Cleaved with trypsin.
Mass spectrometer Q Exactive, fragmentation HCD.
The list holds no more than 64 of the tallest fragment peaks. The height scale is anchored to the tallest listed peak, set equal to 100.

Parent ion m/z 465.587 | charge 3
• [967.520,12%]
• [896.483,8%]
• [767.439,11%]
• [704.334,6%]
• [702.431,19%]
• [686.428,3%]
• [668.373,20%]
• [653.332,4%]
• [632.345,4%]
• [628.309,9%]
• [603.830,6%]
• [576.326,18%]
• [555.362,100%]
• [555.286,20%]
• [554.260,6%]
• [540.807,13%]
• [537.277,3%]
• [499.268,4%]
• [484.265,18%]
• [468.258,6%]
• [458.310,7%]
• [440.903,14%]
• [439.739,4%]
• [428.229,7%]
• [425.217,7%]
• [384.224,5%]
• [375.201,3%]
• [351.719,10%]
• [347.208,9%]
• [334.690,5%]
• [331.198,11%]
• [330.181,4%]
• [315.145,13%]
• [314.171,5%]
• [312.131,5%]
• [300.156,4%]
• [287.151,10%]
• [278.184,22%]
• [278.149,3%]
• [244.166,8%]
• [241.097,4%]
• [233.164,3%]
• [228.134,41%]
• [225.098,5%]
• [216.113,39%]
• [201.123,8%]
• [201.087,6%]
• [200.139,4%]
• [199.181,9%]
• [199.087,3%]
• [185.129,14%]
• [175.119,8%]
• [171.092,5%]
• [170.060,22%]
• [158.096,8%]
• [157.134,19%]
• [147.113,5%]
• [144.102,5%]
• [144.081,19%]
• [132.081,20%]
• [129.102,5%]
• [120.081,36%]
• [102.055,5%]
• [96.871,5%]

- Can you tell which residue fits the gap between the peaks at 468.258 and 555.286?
  The gap amounts to 87.028; the matching residue is serine (S) at residue mass 87.032.

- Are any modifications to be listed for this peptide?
  Yes. On the peptide: carbamidomethylation on the N-terminus.

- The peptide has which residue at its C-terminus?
  Lysine, i.e. K.

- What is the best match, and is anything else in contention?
  #1 [+57.0215]-WAIAEVLSHSPK - 90%

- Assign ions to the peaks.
  147.11  y1
244.17  y2
331.20  y3
468.26  y4
555.29  y5
278.15  y5++
668.37  y6
334.69  y6++
767.44  y7
384.22  y7++
896.48  y8
967.52  y9
484.27  y9++
540.81  y10++
576.33  y11++
315.15  b2
428.23  b3
499.27  b4
628.31  b5
129.10  y1-H2O
314.17  y3-NH3
537.28  y5-H2O
439.74  y8-H2O++
216.11  a1
287.15  a2
300.16  internal AEV
312.13  internal SHS
425.22  internal LSHS
102.06  Imm-E

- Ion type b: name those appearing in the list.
  b2, b3, b4 and b5.

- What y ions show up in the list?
  y1, y2, y3, y4, y5, y6, y7, y8, y9, y10 and y11.

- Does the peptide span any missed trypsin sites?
  There are none.

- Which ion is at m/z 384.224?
  What appears at m/z 384.224 is y7++, namely the last 7 residues (VLSHSPK), charge 2+.